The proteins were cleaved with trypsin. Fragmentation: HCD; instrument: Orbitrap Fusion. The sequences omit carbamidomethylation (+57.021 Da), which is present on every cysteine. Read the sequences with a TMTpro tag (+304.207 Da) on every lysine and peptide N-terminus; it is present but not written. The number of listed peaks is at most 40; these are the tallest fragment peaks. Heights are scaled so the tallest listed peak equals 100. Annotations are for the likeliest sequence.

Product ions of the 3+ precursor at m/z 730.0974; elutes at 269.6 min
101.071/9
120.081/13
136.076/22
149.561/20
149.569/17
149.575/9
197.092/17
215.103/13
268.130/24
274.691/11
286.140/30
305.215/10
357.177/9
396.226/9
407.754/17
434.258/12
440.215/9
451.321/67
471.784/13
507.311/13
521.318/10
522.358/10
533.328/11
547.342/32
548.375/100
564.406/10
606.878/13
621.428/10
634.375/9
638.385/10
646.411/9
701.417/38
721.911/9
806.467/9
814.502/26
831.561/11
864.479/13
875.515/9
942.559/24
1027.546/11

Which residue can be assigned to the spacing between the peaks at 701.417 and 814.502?
With a residue mass of 113.084, leucine or isoleucine (L/I) matches the gap of 113.085.

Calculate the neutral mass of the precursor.
First m/z − 1.00728, then × 3: 2187.270 Da.

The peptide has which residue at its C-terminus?
Residue: lysine (K).

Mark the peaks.
451.321: y1, 548.375: y2, 274.691: y2^2, 806.467: y5, 434.258: b1, 547.342: b2, 701.417: b4, 814.502: b5, 942.559: b6, 396.226: int. PGLQ, 101.071: Imm-Q, 305.215: intact tag

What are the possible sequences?
1. ELPGLQVLDLSGNPK - 0.99

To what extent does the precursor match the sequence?
The m/z should be 730.0993 in theory, so the error is -2.6 ppm.

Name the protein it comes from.
Tsukushi (Tsku, Q8CBR6), residues 253 to 267.